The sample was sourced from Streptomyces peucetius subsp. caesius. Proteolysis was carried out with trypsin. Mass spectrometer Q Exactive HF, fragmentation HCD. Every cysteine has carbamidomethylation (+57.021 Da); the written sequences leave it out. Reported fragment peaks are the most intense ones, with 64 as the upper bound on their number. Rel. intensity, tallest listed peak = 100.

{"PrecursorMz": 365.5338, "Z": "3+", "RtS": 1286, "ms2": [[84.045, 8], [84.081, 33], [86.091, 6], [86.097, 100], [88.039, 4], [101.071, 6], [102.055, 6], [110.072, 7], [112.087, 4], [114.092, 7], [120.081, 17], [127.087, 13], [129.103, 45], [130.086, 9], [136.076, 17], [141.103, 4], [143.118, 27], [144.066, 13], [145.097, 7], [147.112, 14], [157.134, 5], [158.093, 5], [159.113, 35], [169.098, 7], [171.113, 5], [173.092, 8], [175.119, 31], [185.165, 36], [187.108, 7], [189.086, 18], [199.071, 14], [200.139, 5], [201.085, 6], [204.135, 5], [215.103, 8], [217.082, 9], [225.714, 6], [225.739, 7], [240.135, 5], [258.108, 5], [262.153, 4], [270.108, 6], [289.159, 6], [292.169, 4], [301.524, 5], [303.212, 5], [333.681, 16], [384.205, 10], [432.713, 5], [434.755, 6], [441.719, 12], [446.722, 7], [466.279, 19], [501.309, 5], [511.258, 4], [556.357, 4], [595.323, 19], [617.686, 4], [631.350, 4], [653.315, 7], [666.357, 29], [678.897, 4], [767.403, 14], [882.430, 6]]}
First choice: LVDTAEYKR
Match confidence: 99%
Other possibilities: -
Monoisotopic mass: 1093.5768 Da; Mass error: +2.6 ppm; Protein: Glutamine-dependent NAD(+) synthetase (nadE, A0ABY6I461); Protein positions: 546-554; Precursor neutral mass: 1093.580 Da; Order not shown by the fragments: L1-V2
Ion assignments: 84.045: E-H2O immonium, 84.081: K-NH3 immonium, 86.097: L/I immonium, 88.039: D immonium, 102.055: E immonium, 112.087: R-NH3 immonium, 136.076: Y immonium, 145.097: TA-CO internal, 158.093: y1-NH3, 173.092: TA internal, 175.119: y1, 185.165: a2, 187.108: VD-CO internal, 189.086: DT-CO internal, 199.071: DT-H2O internal, 201.085: AE internal, 215.103: VD internal, 217.082: DT internal, 289.159: y4-H2O(2+), 303.212: y2, 333.681: y5(2+), 384.205: y6(2+), 432.713: y7-H2O(2+), 441.719: y7(2+), 466.279: y3, 595.323: y4, 666.357: y5, 767.403: y6, 882.430: y7